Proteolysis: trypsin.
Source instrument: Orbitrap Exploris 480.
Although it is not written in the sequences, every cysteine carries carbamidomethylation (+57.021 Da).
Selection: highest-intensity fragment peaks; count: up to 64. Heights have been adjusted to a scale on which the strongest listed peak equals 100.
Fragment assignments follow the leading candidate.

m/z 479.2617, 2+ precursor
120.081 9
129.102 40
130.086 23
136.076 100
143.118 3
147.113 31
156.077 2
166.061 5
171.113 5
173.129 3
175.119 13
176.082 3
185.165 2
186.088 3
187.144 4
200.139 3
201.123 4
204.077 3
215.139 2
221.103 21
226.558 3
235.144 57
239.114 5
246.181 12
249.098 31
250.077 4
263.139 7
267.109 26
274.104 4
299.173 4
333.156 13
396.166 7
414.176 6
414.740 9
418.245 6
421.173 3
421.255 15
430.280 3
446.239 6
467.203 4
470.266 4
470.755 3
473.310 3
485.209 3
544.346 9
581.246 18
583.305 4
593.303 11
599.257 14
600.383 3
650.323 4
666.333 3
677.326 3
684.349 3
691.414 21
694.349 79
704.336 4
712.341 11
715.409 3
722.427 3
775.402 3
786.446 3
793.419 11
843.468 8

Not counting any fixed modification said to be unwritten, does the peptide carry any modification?
No reportable modification.

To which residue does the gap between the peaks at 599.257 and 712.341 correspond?
The observed gap, 113.084, agrees with the residue mass of leucine or isoleucine (L/I), 113.084.

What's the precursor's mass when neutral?
Taking the proton mass 1.00728 off the m/z and then multiplying by 2 gives 956.509 Da.

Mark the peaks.
147.113: y1 +K | 246.181: y2 +V | 473.310: y4 +NI | 544.346: y5 +A | 691.414: y6 +F | 414.740: y7++ +H | 267.109: b2 +EH | 414.176: b3 +F | 485.209: b4 +A | 599.257: b5 +N | 712.341: b6 +I | 129.102: y1-H2O | 130.086: y1-NH3 | 249.098: b2-H2O | 396.166: b3-H2O | 467.203: b4-H2O | 581.246: b5-H2O | 239.114: a2 | 684.349: a6 | 299.173: int ANI | 333.156: int FAN | 446.239: int FANI | 120.081: Imm-F

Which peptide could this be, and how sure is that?
EHFANIVK - 0.99

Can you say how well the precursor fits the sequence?
The error is +0.9 ppm, given a calculated m/z of 479.2613.